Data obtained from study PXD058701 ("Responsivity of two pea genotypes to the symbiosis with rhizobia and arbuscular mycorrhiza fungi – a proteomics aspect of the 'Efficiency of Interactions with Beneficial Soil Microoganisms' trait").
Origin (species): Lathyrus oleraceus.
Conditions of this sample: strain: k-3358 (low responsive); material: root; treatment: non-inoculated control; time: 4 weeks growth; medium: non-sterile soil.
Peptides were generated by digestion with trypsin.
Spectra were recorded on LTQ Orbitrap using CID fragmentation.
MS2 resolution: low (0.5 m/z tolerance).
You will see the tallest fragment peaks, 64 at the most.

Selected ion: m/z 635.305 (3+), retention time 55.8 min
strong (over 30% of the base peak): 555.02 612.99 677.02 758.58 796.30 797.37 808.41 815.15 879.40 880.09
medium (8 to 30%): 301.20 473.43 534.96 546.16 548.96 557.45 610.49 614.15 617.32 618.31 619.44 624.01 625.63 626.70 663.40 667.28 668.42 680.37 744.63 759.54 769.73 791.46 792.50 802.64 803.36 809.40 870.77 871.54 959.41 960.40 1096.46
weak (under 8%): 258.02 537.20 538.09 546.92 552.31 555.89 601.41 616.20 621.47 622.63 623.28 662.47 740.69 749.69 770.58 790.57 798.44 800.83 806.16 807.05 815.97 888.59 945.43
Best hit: FYRAEEYHQQYLEK, confident, 98%
Modified residues: none | Calculated mass: 1902.8901 Da | Stretches of unproven order: F1-E5, E13-K14
Explained peaks:
552.31 → y4
680.37 → y5
808.41 → y6
945.43 → y7
473.43 → y7++
555.02 → y8++
619.44 → y9++
667.28 → b5
796.30 → b6
959.41 → b7
1096.46 → b8
548.96 → b8++
612.99 → b9++
677.02 → b10++
758.58 → b11++
815.15 → b12++
662.47 → y5-H2O
663.40 → y5-NH3
791.46 → y6-NH3
610.49 → y9-H2O++
879.40 → b13++ or y13++
792.50 → y6-NH3 isotope
809.40 → y6 isotope
960.40 → b7 isotope